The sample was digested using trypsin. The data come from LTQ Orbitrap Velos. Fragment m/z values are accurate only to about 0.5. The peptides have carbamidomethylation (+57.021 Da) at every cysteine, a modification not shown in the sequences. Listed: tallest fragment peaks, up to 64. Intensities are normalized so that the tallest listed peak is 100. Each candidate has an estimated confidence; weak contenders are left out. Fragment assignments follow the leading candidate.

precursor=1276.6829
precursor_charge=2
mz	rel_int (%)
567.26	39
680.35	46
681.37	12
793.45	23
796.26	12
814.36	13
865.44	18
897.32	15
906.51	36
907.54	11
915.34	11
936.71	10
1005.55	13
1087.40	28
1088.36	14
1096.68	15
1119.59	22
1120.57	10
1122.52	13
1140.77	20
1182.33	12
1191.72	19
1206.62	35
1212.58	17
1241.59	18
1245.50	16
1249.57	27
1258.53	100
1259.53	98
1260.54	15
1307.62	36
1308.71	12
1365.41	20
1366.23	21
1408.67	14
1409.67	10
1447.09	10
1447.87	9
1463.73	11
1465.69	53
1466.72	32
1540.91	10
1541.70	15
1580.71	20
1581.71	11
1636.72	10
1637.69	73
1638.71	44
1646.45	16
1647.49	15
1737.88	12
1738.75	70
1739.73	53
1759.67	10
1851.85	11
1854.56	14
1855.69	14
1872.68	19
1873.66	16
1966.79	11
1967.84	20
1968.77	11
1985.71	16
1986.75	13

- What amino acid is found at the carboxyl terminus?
  K, that is, lysine.

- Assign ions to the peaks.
  567.26: y5; 680.35: y6 +I; 793.45: y7 +I; 906.51: y8 +L; 1005.55: y9 +V; 1119.59: y10 +N; 1206.62: y11 +S; 1307.62: y12 +T; 1408.67: y13 +T; 1465.69: y14 +G; 1580.71: y15 +D; 1637.69: y16 +G; 1738.75: y17 +T; 1851.85: y18 +I; 1966.79: y19 +D; 1191.72: y23(2+); 814.36: b8; 915.34: b9 +T; 1087.40: b11 +GD; 1245.50: b13 +GT; 1646.45: b17; 1759.67: b18 +L; 1872.68: b19 +I; 1985.71: b20 +I; 796.26: b8-18; 897.32: b9-18; 1967.84: b20-18; 681.37: y6 M+1; 907.54: y8 M+1; 1088.36: b11 M+1; 1120.57: y10 M+1; 1308.71: y12 M+1; 1409.67: y13 M+1; 1466.72: y14 M+1; 1581.71: y15 M+1; 1638.71: y16 M+1; 1647.49: b17 M+1; 1739.73: y17 M+1; 1873.66: b19 M+1; 1968.77: b20-18 M+1; 1986.75: b20 M+1

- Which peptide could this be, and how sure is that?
  #1 VATAQDDITGDGTTSNVLIIGELLK(+8) (confidence 0.99)

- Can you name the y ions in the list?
  y5, y6, y7, y8, y9, y10, y11, y12, y13, y14, y15, y16, y17, y18, y19 and y23.